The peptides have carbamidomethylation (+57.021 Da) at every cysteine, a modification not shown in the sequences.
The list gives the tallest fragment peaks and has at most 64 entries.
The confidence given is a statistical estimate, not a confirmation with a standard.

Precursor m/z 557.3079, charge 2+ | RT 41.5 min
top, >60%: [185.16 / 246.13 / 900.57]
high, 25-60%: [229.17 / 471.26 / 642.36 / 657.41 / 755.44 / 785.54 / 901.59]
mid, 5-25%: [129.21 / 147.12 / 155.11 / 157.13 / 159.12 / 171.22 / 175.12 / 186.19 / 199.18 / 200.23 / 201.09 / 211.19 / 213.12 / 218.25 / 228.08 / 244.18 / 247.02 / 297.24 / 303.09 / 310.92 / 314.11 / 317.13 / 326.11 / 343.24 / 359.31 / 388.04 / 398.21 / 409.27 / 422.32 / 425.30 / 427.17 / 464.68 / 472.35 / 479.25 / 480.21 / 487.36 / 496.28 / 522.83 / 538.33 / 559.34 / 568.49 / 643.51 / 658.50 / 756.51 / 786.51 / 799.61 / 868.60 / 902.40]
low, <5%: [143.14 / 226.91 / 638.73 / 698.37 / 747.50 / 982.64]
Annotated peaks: 129.21 y1-H2O | 147.12 y1 | 200.23 y2-H2O | 218.25 y2 | 228.08 b2-H2O | 229.17 b2-NH3 | 246.13 b2 | 317.13 y3 | 359.31 b3 | 471.26 y5 | 568.49 y6-NH3 | 642.36 y7 | 643.51 y7 isotope | 755.44 y8 | 756.51 y8 isotope | 868.60 y9 | 982.64 y10
Best hit: MNIIGNPGVAK
Assignment confidence: 99%
Not ruled out: nothing close
Formula: C48H84N14O14S; Precursor error: +0.0 ppm; Bond coverage: 8 of 10; Taxon: Mycolicibacterium smegmatis; Measured neutral mass: 1112.601 Da

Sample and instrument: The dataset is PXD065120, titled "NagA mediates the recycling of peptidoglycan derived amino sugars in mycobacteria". The biological source of the sample is Mycolicibacterium smegmatis. Sample details: material: whole cells; medium: Middlebrook 7H9; time: mid-exponential phase (OD600 0.8); genotype: wild type. Protease for the digest: trypsin. The instrument used was Orbitrap Fusion. MS2 resolution: low (0.5 m/z tolerance).